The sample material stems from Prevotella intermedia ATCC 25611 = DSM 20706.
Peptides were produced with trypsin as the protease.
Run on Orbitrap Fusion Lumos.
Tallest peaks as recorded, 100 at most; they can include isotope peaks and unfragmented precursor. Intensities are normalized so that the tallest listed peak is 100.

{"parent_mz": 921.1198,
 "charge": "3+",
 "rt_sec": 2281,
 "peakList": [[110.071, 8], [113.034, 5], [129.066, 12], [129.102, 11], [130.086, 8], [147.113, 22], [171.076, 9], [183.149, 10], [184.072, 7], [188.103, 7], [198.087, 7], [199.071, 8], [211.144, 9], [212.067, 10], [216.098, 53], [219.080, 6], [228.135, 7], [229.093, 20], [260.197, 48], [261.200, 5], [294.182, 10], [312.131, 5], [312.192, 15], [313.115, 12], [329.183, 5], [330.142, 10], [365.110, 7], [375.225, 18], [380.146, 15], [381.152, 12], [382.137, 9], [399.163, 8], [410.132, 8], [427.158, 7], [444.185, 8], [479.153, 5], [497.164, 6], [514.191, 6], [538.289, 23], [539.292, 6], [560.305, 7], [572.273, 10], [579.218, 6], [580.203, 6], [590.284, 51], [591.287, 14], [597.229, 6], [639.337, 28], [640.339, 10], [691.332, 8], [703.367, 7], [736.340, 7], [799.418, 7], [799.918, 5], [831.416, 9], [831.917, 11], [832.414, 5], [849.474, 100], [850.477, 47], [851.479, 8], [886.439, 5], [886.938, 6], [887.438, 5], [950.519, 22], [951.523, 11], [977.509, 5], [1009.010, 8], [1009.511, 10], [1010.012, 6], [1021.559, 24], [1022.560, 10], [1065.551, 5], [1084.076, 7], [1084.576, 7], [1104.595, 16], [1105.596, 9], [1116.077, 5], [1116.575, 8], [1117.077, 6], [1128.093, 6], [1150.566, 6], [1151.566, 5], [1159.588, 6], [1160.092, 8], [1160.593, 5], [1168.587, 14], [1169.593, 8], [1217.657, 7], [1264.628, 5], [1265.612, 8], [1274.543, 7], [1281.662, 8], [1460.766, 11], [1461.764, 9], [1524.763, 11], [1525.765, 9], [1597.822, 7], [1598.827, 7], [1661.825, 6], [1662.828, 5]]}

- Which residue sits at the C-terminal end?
  The residue is lysine (K).

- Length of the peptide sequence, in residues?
  The peptide has 25 residues.

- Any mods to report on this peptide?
  Yes, it bears oxidation on M16.

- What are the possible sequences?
  TNNNSTLNLQHGGEIM[Oxidation]ATPLTYDIK (99%)

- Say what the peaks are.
  H immonium at 110.07; y1-H2O at 129.10; y1-NH3 at 130.09; y1 at 147.11; internal PL-CO at 183.15; a2 at 188.10; b2-H2O at 198.09; b2-NH3 at 199.07; internal PL at 211.14; b2 at 216.10; internal M[Oxidation]A at 219.08; internal LN at 228.14; internal NN at 229.09; y2 at 260.20; y2 isotope at 261.20; internal TPL-H2O at 294.18; b3-H2O at 312.13; internal TPL at 312.19; b3-NH3 at 313.12; internal TLN at 329.18; b3 at 330.14; y3 at 375.23; internal TYD at 380.15; internal HGGE at 381.15; b4-NH3 at 427.16; b4 at 444.19; b5-NH3 at 514.19; y4 at 538.29; y4 isotope at 539.29; internal PLTYD at 590.28; internal PLTYD isotope at 591.29; y5 at 639.34; y5 isotope at 640.34; internal PLTYDI at 703.37; y15-CH4SO^2+ at 799.42; y15-CH4SO^2+ isotope at 799.92; y15^2+ at 831.42; y15^2+ isotope at 831.92; y15^2+ 2nd isotope at 832.41; y7 at 849.47; y7 isotope at 850.48; y7 2nd isotope at 851.48; y16-H2O^2+ at 886.44; y16-H2O^2+ isotope at 886.94; y24^3+ at 887.44; y8 at 950.52; y8 isotope at 951.52; y18^2+ at 1009.01; y18^2+ isotope at 1009.51; y18^2+ 2nd isotope at 1010.01; y9 at 1021.56; y9 isotope at 1022.56; y19^2+ at 1065.55; y20-CH4SO^2+ at 1084.08; y20-CH4SO^2+ isotope at 1084.58; y10-CH4SO at 1104.60; y10-CH4SO isotope at 1105.60; y20^2+ at 1116.08; y20^2+ isotope at 1116.58; y20^2+ 2nd isotope at 1117.08; y21^2+ at 1159.59; y21^2+ isotope at 1160.09; y21^2+ 2nd isotope at 1160.59; y10 at 1168.59; y10 isotope at 1169.59; y14-CH4SO at 1460.77; y14-CH4SO isotope at 1461.76; y14 at 1524.76; y14 isotope at 1525.77; y15-CH4SO at 1597.82; y15-CH4SO isotope at 1598.83; y15 at 1661.83; y15 isotope at 1662.83